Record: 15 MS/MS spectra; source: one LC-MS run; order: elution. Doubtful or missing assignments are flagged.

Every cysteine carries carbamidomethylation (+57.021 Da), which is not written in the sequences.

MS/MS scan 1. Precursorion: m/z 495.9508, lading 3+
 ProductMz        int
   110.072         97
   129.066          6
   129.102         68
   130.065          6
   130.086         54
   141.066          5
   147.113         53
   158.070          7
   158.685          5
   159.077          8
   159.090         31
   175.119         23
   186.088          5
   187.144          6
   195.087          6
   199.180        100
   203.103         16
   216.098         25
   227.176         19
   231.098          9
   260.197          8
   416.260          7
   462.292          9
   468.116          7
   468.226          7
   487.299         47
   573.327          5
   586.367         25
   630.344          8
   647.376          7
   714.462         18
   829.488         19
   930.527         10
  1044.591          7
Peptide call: LLTNNTDKVAQLR
Confidence: confident, 99%
PTMs: none | Backbone bonds with an ion: 9 of 12 | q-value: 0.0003 | Residues whose order the peaks leave open: T3-N4, Q11-L12
Annotation: 175.119 -> y1, 416.260 -> y3, 487.299 -> y4, 586.367 -> y5, 714.462 -> y6, 829.488 -> y7, 930.527 -> y8, 1044.591 -> y9, 630.344 -> y11++, 227.176 -> b2, 199.180 -> a2

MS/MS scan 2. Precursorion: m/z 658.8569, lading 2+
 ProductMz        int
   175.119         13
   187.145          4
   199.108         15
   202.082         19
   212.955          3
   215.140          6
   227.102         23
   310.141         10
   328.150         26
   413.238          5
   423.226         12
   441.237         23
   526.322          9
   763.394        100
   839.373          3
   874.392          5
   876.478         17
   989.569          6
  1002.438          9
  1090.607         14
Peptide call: PETLIPTTSTTR
Confidence: probable, 90%
PTMs: none | Backbone bonds with an ion: 5 of 11 | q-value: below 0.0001 | Residues whose order the peaks leave open: P1-E2, P6-T11
Annotation: 175.119 -> y1, 763.394 -> y7, 876.478 -> y8, 989.569 -> y9, 1090.607 -> y10, 227.102 -> b2, 328.150 -> b3, 441.237 -> b4, 310.141 -> b3-H2O, 423.226 -> b4-H2O, 199.108 -> a2, 413.238 -> a4, 187.145 -> int TL-CO, 215.140 -> int TL

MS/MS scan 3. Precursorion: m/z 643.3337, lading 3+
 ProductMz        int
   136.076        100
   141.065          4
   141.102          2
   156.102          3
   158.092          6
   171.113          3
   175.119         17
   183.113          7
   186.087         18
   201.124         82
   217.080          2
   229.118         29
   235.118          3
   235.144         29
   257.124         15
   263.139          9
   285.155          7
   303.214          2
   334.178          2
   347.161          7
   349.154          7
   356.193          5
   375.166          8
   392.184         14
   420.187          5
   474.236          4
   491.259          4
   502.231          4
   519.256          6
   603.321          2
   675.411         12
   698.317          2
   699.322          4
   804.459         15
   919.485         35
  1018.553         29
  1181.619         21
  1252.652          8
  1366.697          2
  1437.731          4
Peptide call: DLYVANAYVDEGTTLKR
Confidence: confident, 99%
PTMs: none | Backbone bonds with an ion: 12 of 16 | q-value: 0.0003 | From protein: 50S ribosomal protein L22 (rplV, A0ACD4B4S6) | Residues whose order the peaks leave open: D1-L2, G12-L15
Annotation: 175.119 -> y1, 303.214 -> y2, 675.411 -> y6, 804.459 -> y7, 919.485 -> y8, 1018.553 -> y9, 1181.619 -> y10, 1252.652 -> y11, 1366.697 -> y12, 1437.731 -> y13, 229.118 -> b2, 392.184 -> b3, 158.092 -> y1-NH3, 201.124 -> a2, 171.113 -> int VA, 186.087 -> int AN, 235.144 -> int YV-CO, 257.124 -> int ANA, 263.139 -> int YV, 285.155 -> int VAN, 334.178 -> int YVA, 349.154 -> int NAY, 356.193 -> int VANA, 420.187 -> int ANAY, 136.076 -> Y immonium

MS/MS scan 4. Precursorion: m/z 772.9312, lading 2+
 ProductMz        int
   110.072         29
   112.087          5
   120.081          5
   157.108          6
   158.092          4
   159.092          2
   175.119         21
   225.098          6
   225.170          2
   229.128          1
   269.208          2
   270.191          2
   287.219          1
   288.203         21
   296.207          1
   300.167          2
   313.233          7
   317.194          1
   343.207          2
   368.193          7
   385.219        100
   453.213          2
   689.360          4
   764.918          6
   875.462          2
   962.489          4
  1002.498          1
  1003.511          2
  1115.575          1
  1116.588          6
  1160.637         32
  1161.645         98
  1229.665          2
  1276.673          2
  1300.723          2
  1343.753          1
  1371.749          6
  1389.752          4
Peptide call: RLDPSSQFALIAAR
Confidence: probable, 90%
PTMs: none | Backbone bonds with an ion: 6 of 13 | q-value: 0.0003 | Residues whose order the peaks leave open: R1-L2, P4-A9
Annotation: 175.119 -> y1, 317.194 -> y3, 1160.637 -> y11, 270.191 -> b2, 385.219 -> b3, 1002.498 -> b9, 1115.575 -> b10, 157.108 -> y1-H2O, 158.092 -> y1-NH3, 229.128 -> y2-NH3, 300.167 -> y3-NH3, 368.193 -> b3-NH3, 112.087 -> R-NH3 immonium, 120.081 -> F immonium

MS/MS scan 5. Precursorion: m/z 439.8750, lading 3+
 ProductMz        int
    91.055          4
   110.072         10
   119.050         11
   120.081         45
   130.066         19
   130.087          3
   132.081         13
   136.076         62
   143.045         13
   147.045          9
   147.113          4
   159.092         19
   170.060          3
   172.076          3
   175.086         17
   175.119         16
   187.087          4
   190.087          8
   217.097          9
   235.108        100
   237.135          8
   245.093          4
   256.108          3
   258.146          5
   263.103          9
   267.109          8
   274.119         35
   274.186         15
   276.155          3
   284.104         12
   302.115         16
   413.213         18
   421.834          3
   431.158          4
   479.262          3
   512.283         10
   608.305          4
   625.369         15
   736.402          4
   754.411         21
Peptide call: DFDWEIVHEK
Confidence: confident, 99%
PTMs: none | Backbone bonds with an ion: 7 of 9 | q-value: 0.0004 | Residues whose order the peaks leave open: D1-F2, D3-W4
Annotation: 147.113 -> y1, 276.155 -> y2, 413.213 -> y3, 512.283 -> y4, 625.369 -> y5, 754.411 -> y6, 263.103 -> b2, 130.087 -> y1-NH3, 258.146 -> y2-H2O, 130.066 -> y2-NH3++, 736.402 -> y6-H2O, 245.093 -> b2-H2O, 235.108 -> a2, 237.135 -> int VH, 267.109 -> int HE, 274.119 -> int DW-CO, 302.115 -> int DW, 431.158 -> int DWE, 479.262 -> int EIVH, 110.072 -> H immonium, 120.081 -> F immonium, 159.092 -> W immonium

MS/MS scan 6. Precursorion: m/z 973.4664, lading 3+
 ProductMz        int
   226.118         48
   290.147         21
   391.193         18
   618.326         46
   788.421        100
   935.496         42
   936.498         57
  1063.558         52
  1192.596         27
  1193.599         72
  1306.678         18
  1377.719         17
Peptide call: TTPQTGNQNQEQQSALEQFGINLTDR
Confidence: probable, 90%
PTMs: none | Backbone bonds with an ion: 7 of 25 | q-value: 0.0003 | Residues whose order the peaks leave open: T1-L16, G20-I21, N22-L23, D25-R26
Annotation: 290.147 -> y2, 391.193 -> y3, 618.326 -> y5, 788.421 -> y7, 935.496 -> y8, 1063.558 -> y9, 1192.596 -> y10, 226.118 -> int PQ

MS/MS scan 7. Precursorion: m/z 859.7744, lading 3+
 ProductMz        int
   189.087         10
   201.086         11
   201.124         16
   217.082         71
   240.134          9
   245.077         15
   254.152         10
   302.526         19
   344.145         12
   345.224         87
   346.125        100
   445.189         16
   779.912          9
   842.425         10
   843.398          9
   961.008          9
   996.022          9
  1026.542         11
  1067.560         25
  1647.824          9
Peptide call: TDEVAAAFVDNDLIVRPFSGDGIR
Confidence: probable, 90%
PTMs: none | Backbone bonds with an ion: 6 of 23 | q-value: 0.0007 | Residues whose order the peaks leave open: T1-D2, A7-D10, N11-D21, G22-R24
Annotation: 345.224 -> y3, 779.912 -> y14++, 996.022 -> y18++, 217.082 -> b2, 346.125 -> b3, 445.189 -> b4, 189.087 -> a2, 245.077 -> int DE, 344.145 -> int DEV

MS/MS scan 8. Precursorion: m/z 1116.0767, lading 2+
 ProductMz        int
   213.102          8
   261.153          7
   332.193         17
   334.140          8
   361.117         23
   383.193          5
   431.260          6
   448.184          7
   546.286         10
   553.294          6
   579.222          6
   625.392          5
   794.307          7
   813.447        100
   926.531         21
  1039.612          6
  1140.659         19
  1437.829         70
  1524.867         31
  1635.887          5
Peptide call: MNDFAQSPSLTLLPAVDVAGGK
Confidence: confident, 99%
PTMs: none | Backbone bonds with an ion: 12 of 21 | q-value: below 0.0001 | From protein: 1-(5-phosphoribosyl)-5-[(5-phosphoribosylamino)methylideneamino] imidazole-4-carboxamide isomerase (hisA, A0A4Y4B3E9) | Residues whose order the peaks leave open: M1-D3, F4-A5, P8-L10, P14-V16, G20-K22
Annotation: 261.153 -> y3, 332.193 -> y4, 431.260 -> y5, 546.286 -> y6, 813.447 -> y9, 926.531 -> y10, 1039.612 -> y11, 1140.659 -> y12, 1437.829 -> y15, 1524.867 -> y16, 361.117 -> b3, 579.222 -> b5, 794.307 -> b7, 1635.887 -> y17-NH3, 334.140 -> int DFA, 383.193 -> int PAVD, 448.184 -> int NDFA, 553.294 -> int PAVDVA, 625.392 -> int PSLTLL

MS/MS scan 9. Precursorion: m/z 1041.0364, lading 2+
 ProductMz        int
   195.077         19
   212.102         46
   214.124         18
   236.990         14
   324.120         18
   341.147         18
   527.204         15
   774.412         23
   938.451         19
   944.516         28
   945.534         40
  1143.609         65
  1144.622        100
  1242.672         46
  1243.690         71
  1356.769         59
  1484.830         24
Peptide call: NPEADAQLVAQGIAEQLSAR
Confidence: probable, 85%
Lower-ranked matches: anything else [unlikely, 15%]
PTMs: none | Backbone bonds with an ion: 7 of 19 | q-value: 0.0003 | From protein: 30S ribosomal protein S3 (rpsC, A0ACD4B4N2) | Residues whose order the peaks leave open: N1-P2, A4-D5, A6-L8, A10-Q11, G12-I13, A14-R20
Annotation: 774.412 -> y7, 944.516 -> y9, 1143.609 -> y11, 1242.672 -> y12, 212.102 -> b2, 341.147 -> b3, 527.204 -> b5, 938.451 -> b9, 195.077 -> b2-NH3, 324.120 -> b3-NH3

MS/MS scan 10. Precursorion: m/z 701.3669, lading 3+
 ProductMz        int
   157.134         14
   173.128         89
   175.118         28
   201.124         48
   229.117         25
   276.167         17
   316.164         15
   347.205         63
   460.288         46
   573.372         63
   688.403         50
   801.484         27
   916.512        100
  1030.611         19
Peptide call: SLAGTVSEADAALDLDLLATR
Confidence: probable, 90%
PTMs: none | Backbone bonds with an ion: 9 of 20 | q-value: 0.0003 | Residues whose order the peaks leave open: S1-L2, A3-L13
Annotation: 175.118 -> y1, 276.167 -> y2, 347.205 -> y3, 460.288 -> y4, 573.372 -> y5, 688.403 -> y6, 801.484 -> y7, 916.512 -> y8, 201.124 -> b2, 173.128 -> a2, 229.117 -> int LD

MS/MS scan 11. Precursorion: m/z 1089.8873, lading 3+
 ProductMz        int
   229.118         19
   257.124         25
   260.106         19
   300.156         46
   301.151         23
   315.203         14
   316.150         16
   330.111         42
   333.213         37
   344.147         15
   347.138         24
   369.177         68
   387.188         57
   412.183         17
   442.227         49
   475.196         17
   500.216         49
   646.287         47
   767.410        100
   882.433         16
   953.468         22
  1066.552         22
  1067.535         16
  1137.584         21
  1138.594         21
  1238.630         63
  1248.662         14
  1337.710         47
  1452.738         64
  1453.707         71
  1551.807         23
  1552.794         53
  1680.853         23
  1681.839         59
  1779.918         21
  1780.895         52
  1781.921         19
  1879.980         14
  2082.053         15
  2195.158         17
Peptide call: AVESMQQTAQLTTVVEVDVTALADYRDSVK
Confidence: confident, 99%
PTMs: none | Backbone bonds with an ion: 15 of 29 | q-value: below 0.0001 | Residues whose order the peaks leave open: A1-E3, M5-Q6, Q7-V14, Y25-D27, S28-K30
Annotation: 333.213 -> y3, 767.410 -> y6, 882.433 -> y7, 953.468 -> y8, 1066.552 -> y9, 1137.584 -> y10, 1238.630 -> y11, 1337.710 -> y12, 1452.738 -> y13, 1551.807 -> y14, 1680.853 -> y15, 1779.918 -> y16, 300.156 -> b3, 387.188 -> b4, 646.287 -> b6, 315.203 -> y3-H2O, 369.177 -> b4-H2O, 500.216 -> b5-H2O, 229.118 -> int VE, 257.124 -> int QQ, 260.106 -> int MQ, 301.151 -> int QTA, 316.150 -> int VES, 344.147 -> int EVD, 347.138 -> int SMQ, 475.196 -> int SMQQ, 1138.594 -> y10 isotope

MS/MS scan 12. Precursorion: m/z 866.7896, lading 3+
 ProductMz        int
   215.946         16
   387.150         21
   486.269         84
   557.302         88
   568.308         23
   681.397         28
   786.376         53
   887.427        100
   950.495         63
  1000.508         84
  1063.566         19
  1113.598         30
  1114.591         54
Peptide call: AAEDATFPGQTAILVIITNDAPVDR
Confidence: probable, 90%
PTMs: none | Backbone bonds with an ion: 7 of 24 | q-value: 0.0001 | From protein: Cell division protein FtsK (MLI01_16240, A0A4Y4B7H6) | Residues whose order the peaks leave open: A1-D4, A5-V15, N19-D20, P22-R25
Annotation: 486.269 -> y4, 557.302 -> y5, 786.376 -> y7, 887.427 -> y8, 1000.508 -> y9, 1113.598 -> y10, 387.150 -> b4, 568.308 -> int PGQTAI

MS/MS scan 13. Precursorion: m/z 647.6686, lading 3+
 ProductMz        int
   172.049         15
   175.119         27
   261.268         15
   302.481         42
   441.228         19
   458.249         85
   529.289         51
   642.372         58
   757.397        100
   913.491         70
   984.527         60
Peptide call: TWDELQALAGVDLAPWR
Confidence: probable, 90%
PTMs: none | Backbone bonds with an ion: 7 of 16 | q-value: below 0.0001 | Residues whose order the peaks leave open: T1-L8, G10-V11, P15-W16
Annotation: 175.119 -> y1, 458.249 -> y3, 529.289 -> y4, 642.372 -> y5, 757.397 -> y6, 913.491 -> y8, 984.527 -> y9, 441.228 -> y3-NH3

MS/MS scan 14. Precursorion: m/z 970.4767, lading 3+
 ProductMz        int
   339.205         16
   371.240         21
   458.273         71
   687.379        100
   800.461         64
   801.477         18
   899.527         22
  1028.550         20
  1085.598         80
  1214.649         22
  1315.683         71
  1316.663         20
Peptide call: TDYDDIDFSPIQALTEGEVITQSPVR
Confidence: probable, 90%
PTMs: none | Backbone bonds with an ion: 8 of 25 | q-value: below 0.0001 | Residues whose order the peaks leave open: T1-L14, G17-E18, T21-Q22, P24-R26
Annotation: 371.240 -> y3, 458.273 -> y4, 687.379 -> y6, 800.461 -> y7, 899.527 -> y8, 1085.598 -> y10, 1214.649 -> y11, 1315.683 -> y12, 339.205 -> int PIQ

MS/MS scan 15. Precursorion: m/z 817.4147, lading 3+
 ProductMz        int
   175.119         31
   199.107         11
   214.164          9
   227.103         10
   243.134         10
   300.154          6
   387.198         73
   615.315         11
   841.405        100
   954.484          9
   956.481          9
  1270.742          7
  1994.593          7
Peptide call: LDQGDLELALGELEIPELDPDR
Confidence: possible, 60%
Lower-ranked matches: anything else [possible, 40%]
Annotation: 175.119 -> y1, 387.198 -> y3, 615.315 -> y5, 841.405 -> y7, 954.484 -> y8, 199.107 -> int PE-CO, 227.103 -> int PE, 243.134 -> int LE, 300.154 -> int LGE

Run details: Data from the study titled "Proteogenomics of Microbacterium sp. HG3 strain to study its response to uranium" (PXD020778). The sample originates from Microbacterium sp. Recorded for this sample: strain: HG3. The protease here was trypsin. MS/MS acquired on Q Exactive HF.